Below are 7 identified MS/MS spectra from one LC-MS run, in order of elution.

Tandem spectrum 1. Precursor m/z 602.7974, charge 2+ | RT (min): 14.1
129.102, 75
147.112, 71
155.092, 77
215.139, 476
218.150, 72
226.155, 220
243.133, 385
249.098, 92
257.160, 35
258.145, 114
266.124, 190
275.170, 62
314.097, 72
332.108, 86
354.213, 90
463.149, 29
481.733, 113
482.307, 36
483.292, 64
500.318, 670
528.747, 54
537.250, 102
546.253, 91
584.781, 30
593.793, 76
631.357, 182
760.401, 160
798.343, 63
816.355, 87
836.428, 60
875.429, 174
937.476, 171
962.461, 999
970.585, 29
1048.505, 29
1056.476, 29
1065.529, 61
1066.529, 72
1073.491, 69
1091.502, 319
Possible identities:
* IESDEMPKQK (confidence 99%)
Peak annotations: 147.11 y1, 275.17 y2, 500.32 y4, 631.36 y5, 760.40 y6, 875.43 y7, 962.46 y8, 481.73 y8^2, 1091.50 y9, 546.25 y9^2, 243.13 b2, 129.10 y1-H2O, 257.16 y2-H2O, 258.15 y2-NH3, 482.31 y4-H2O, 483.29 y4-NH3, 1073.49 y9-H2O, 537.25 y9-H2O^2, 215.14 a2, 593.79 p-H2O^2, 226.16 internal-PK, 314.10 internal-ESD-H2O, 332.11 internal-ESD, 354.21 internal-PKQ, 463.15 internal-SDEM

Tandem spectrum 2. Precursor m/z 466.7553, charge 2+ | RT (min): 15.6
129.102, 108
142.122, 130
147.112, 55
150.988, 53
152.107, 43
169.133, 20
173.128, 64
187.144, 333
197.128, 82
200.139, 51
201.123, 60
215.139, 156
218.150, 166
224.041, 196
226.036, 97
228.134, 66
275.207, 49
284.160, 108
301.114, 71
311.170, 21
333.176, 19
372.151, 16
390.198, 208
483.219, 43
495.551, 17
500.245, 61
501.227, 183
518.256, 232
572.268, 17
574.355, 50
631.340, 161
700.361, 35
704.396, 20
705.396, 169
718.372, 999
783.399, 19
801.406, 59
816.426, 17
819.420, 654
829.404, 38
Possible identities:
* ITSLQGDAK (confidence 99%)
Peak annotations: 147.11 y1, 218.15 y2, 333.18 y3, 390.20 y4, 518.26 y5, 631.34 y6, 718.37 y7, 819.42 y8, 215.14 b2, 129.10 y1-H2O, 200.14 y2-H2O, 201.12 y2-NH3, 500.25 y5-H2O, 501.23 y5-NH3, 700.36 y7-H2O, 801.41 y8-H2O, 197.13 b2-H2O, 284.16 b3-H2O, 187.14 a2, 301.11 internal-QGD, 372.15 internal-QGDA

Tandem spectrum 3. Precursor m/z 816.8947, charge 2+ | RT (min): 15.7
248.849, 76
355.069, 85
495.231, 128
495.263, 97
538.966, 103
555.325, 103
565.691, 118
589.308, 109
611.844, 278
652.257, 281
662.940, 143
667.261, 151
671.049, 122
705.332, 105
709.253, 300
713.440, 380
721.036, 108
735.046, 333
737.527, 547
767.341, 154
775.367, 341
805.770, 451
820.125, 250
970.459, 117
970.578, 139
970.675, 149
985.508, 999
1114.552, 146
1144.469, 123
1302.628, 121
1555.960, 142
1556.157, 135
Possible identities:
* TTQSTEPIADQTGQR (confidence 90%)
Peak annotations: 589.31 y5, 775.37 y7, 985.51 y9, 1114.55 y10, 1302.63 y12

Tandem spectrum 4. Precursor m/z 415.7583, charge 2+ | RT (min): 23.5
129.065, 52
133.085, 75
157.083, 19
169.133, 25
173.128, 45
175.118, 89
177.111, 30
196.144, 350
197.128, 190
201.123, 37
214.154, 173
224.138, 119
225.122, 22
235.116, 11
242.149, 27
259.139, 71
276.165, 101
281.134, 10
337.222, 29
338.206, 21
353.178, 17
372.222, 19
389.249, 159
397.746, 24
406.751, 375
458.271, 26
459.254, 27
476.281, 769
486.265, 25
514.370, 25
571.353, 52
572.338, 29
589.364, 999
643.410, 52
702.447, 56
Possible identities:
* QILSLTR (confidence 99%)
Peak annotations: 175.12 y1, 276.17 y2, 389.25 y3, 476.28 y4, 589.36 y5, 702.45 y6, 242.15 b2, 259.14 y2-NH3, 372.22 y3-NH3, 458.27 y4-H2O, 459.25 y4-NH3, 571.35 y5-H2O, 572.34 y5-NH3, 224.14 b2-H2O, 225.12 b2-NH3, 337.22 b3-H2O, 338.21 b3-NH3, 214.15 a2, 406.75 p-H2O^2, 173.13 internal-LS-CO, 201.12 internal-LS

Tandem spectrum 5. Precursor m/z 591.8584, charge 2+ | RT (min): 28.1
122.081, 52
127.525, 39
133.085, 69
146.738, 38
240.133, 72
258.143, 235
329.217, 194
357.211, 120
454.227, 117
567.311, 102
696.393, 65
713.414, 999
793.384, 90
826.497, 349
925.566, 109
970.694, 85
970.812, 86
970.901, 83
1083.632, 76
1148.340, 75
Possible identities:
* VSAVIPLDQIK (confidence 90%)
Peak annotations: 713.41 y6, 826.50 y7, 925.57 y8, 1083.63 y10, 258.14 b3, 357.21 b4, 696.39 y6-NH3, 240.13 b3-H2O, 329.22 a4, 454.23 internal-PLDQ, 567.31 internal-PLDQI

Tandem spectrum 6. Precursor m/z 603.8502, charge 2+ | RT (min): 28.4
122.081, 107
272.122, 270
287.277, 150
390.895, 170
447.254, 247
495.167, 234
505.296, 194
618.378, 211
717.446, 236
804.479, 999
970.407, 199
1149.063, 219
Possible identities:
* STTLSVLTGSLK (confidence 90%)
Peak annotations: 505.30 y5, 618.38 y6, 717.45 y7, 804.48 y8, 272.12 b3-H2O

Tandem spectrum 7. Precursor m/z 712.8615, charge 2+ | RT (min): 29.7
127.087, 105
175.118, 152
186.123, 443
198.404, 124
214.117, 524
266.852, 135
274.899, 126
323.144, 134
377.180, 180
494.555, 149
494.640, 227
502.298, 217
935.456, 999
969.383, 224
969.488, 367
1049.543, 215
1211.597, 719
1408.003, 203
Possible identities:
* NVYLFNGDLVDR (confidence 90%)
Peak annotations: 175.12 y1, 502.30 y4, 935.46 y8, 1211.60 y10, 214.12 b2, 377.18 b3, 186.12 a2

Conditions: Taxonomy: Spironucleus salmonicida. Native anti-HA co-immunoprecipitation from wild-type and HA-CHC transgenic S. salmonicida trophozoites without cross-linking; SDS-PAGE, Instant blue staining, in-gel trypsin digestion; label-free LC-MS/MS on Orbitrap Fusion Lumos; Scaffold spectral-count filtering. Experimental condition: extract: native anti-HA co-immunoprecipitation eluate. Enzyme: trypsin. The measurements were made on Orbitrap Fusion Lumos.